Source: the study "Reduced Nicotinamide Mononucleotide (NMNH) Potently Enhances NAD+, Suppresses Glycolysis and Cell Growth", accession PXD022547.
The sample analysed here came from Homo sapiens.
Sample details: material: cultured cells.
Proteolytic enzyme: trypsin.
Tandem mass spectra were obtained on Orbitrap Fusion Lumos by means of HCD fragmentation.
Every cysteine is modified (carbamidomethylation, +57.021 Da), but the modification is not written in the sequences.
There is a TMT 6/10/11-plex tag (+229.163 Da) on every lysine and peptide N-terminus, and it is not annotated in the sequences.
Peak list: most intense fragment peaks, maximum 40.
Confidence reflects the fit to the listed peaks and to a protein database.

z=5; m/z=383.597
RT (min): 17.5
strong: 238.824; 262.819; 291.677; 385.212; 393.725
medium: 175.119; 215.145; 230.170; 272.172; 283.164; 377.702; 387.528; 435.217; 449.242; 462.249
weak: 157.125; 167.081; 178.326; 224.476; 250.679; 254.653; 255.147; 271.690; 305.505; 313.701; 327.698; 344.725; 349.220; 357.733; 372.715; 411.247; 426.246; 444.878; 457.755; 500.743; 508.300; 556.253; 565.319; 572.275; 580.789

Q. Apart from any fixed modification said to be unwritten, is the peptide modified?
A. No modifications to list.

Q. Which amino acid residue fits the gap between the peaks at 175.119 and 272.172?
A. Gap of 97.053 observed, consistent with residue mass 97.053 for proline (P).

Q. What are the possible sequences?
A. RREDQMDGDGPRPR (confidence 0.99)

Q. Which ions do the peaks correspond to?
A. {"y1": 175.119, "b3 3+": 224.476, "whole tag": 230.170, "y4-NH3 2+": 254.653, "y2-NH3": 255.147, "b4 3+": 262.819, "b2 2+": 271.690, "y2": 272.172, "y5-NH3 2+": 283.164, "y5 2+": 291.677, "b5 3+": 305.505, "b3-NH3 2+": 327.698, "y7 2+": 377.702, "b4-NH3 2+": 385.212, "b7 3+": 387.528, "b4 2+": 393.725, "y3-NH3": 411.247, "y8 2+": 435.217, "b9 3+": 444.878, "b5-NH3 2+": 449.242, "b5 2+": 457.755, "y4-NH3": 508.300, "y10-NH3 2+": 556.253, "y5-NH3": 565.319, "b7-NH3 2+": 572.275, "b7 2+": 580.789}

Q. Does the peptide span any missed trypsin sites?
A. The chain stayed uncut after R1 and R2, which makes 2.

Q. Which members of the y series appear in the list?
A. y1, y2, y5, y7 and y8.

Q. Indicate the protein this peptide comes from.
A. Surfeit locus protein 2 (SURF2, Q15527), residues 134 to 147.

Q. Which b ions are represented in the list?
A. b2, b3, b4, b5, b7 and b9.